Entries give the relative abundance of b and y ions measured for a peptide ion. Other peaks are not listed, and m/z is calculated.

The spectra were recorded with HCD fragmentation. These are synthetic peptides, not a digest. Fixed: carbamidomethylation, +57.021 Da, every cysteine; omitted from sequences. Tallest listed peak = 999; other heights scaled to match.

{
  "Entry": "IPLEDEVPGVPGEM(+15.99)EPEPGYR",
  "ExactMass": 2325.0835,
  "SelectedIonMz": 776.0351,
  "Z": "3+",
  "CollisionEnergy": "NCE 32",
  "mz_values": [175.119,211.144,246.632,324.228,359.680,453.271,492.257,568.298,621.299,639.277,688.811,697.340,718.352,765.848,796.409,847.394,879.904,950.483,994.430,1049.551,1123.472,1146.604,1180.494,1277.547],
  "intensity_values": [535,105,20,13,80,12,323,59,15,999,41,151,496,24,211,123,15,167,138,88,21,27,97,74],
  "annotation": ["y1","b2","y4²⁺","b3","y6²⁺","b4","y4","b5","y5","y11²⁺","y12²⁺","b6","y6","y14²⁺","b7","y7","y16²⁺","b9","y8","b10","y9","b11","y10","y11"]
}

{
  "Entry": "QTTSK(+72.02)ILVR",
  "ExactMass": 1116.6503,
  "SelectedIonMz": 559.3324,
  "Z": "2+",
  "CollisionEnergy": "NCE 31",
  "mz_values": [175.119,230.114,274.187,331.161,350.739,387.271,394.255,418.193,444.779,472.277,495.303,500.355,700.472,787.504,888.551,989.599],
  "intensity_values": [975,322,474,62,156,887,62,66,113,54,15,999,512,646,948,199],
  "annotation": ["y1","b2","y2","b3","y5²⁺","y3","y6²⁺","b4","y7²⁺","b8²⁺","y8²⁺","y4","y5","y6","y7","y8"]
}

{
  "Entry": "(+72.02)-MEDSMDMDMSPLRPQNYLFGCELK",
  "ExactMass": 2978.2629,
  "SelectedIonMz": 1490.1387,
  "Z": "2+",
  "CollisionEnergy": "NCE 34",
  "mz_values": [147.113,260.197,389.239,606.292],
  "intensity_values": [511,999,268,408],
  "annotation": ["y1","y2","y3","y5"]
}

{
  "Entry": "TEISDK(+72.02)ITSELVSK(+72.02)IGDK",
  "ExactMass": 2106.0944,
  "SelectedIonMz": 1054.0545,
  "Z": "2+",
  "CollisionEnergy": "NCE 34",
  "mz_values": [147.113,231.098,432.245,719.393,746.357,931.546,1147.620,1248.668,1361.752],
  "intensity_values": [788,785,321,999,431,508,476,976,801],
  "annotation": ["y1","b2","y4","y6","b6","y8","y10","y11","y12"]
}

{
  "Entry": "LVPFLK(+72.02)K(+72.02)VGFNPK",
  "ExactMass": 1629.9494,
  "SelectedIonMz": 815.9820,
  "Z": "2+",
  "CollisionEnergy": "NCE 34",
  "mz_values": [147.113,213.160,244.166,358.208,505.277,562.298,587.845,661.367,661.379,709.906,759.440,861.483,1061.599,1174.683,1321.751,1418.804],
  "intensity_values": [288,186,999,688,121,738,60,719,719,792,141,805,849,671,261,570],
  "annotation": ["y1","b2","y2","y3","y4","y5","y9²⁺","y6","y10²⁺","y11²⁺","y12²⁺","y7","y8","y9","y10","y11"]
}

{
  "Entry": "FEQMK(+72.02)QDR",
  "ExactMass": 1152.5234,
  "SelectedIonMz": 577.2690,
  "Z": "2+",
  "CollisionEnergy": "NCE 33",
  "mz_values": [175.119,277.118,290.146,309.664,375.184,405.177,418.204,618.321,749.361,877.420,1006.462],
  "intensity_values": [575,380,156,60,79,198,415,670,753,999,290],
  "annotation": ["y1","b2","y2","y4²⁺","y5²⁺","b3","y3","y4","y5","y6","y7"]
}

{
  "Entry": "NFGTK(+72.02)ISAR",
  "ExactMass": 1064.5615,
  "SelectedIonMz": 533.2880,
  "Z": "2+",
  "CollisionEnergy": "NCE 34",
  "mz_values": [175.119,246.156,262.119,319.140,323.698,333.188,374.222,402.732,420.188,446.272,476.267,620.304,646.388,747.436,804.457,951.526],
  "intensity_values": [130,35,128,41,23,170,11,6,9,230,26,4,186,172,999,37],
  "annotation": ["y1","y2","b2","b3","y5²⁺","y3","y6²⁺","y7²⁺","b4","y4","y8²⁺","b5","y5","y6","y7","y8"]
}

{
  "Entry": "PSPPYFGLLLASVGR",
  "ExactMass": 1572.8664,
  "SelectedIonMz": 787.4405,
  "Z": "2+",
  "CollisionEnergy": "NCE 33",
  "mz_values": [175.119,185.092,232.140,282.145,331.209,379.198,418.241,489.278,602.362,646.872,689.329,695.398,715.446,828.530,885.552,1032.620,1195.683,1292.736,1389.789,1476.821],
  "intensity_values": [22,35,14,12,5,2,30,56,85,83,5,999,92,36,192,179,122,270,48,20],
  "annotation": ["y1","b2","y2","b3","y3","b4","y4","y5","y6","y12²⁺","b6","y13²⁺","y7","y8","y9","y10","y11","y12","y13","y14"]
}

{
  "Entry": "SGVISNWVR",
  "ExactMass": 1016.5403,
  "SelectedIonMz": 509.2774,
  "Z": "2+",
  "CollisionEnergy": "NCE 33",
  "mz_values": [145.061,175.119,244.129,274.187,357.213,460.267,558.288,574.310,661.342,774.426,873.494,930.516],
  "intensity_values": [83,229,347,39,20,37,15,153,999,881,47,31],
  "annotation": ["b2","y1","b3","y2","b4","y3","b6","y4","y5","y6","y7","y8"]
}

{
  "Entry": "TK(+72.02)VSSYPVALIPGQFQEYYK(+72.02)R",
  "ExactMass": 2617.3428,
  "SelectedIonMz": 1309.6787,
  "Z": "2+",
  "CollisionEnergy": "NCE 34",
  "mz_values": [175.119,302.171,401.239,701.362,958.463,1105.531,1290.611,1387.664,1500.748,1613.832,1684.869,1880.990],
  "intensity_values": [89,313,188,60,38,32,44,999,190,133,75,248],
  "annotation": ["y1","b2","b3","y4","y6","y7","y9","y10","y11","y12","y13","y15"]
}

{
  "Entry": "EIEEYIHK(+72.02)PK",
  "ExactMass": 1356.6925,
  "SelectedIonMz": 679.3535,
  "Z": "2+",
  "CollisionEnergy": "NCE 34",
  "mz_values": [147.113,243.134,244.166,372.177,429.248,444.282,501.219,558.290,581.341,664.282,694.425,857.488,986.531,1115.573],
  "intensity_values": [999,343,895,208,127,925,138,115,644,172,497,500,455,530],
  "annotation": ["y1","b2","y2","b3","y6²⁺","y3","b4","y8²⁺","y4","b5","y5","y6","y7","y8"]
}

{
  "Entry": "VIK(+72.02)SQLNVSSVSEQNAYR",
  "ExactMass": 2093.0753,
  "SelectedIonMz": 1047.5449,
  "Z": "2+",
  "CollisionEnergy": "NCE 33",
  "mz_values": [175.119,213.160,338.182,409.219,413.276,523.262,651.321,741.451,855.493,867.396,966.464,1053.496,1140.528,1239.596,1353.639,1466.723,1681.814],
  "intensity_values": [247,53,76,64,273,77,166,103,71,495,168,262,999,268,556,385,265],
  "annotation": ["y1","b2","y2","y3","b3","y4","y5","b6","b7","y7","y8","y9","y10","y11","y12","y13","y15"]
}

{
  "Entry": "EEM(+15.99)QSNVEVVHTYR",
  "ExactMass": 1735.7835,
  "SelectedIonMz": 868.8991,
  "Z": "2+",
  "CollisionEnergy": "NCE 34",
  "mz_values": [175.119,259.092,338.182,406.128,439.230,534.186,576.289,602.309,675.357,774.426,804.378,903.468,1002.537,1116.580,1203.612,1331.670],
  "intensity_values": [337,159,275,97,479,58,779,64,810,533,416,999,419,630,830,326],
  "annotation": ["y1","b2","y2","b3","y3","b4","y4","y10²⁺","y5","y6","y13²⁺","y7","y8","y9","y10","y11"]
}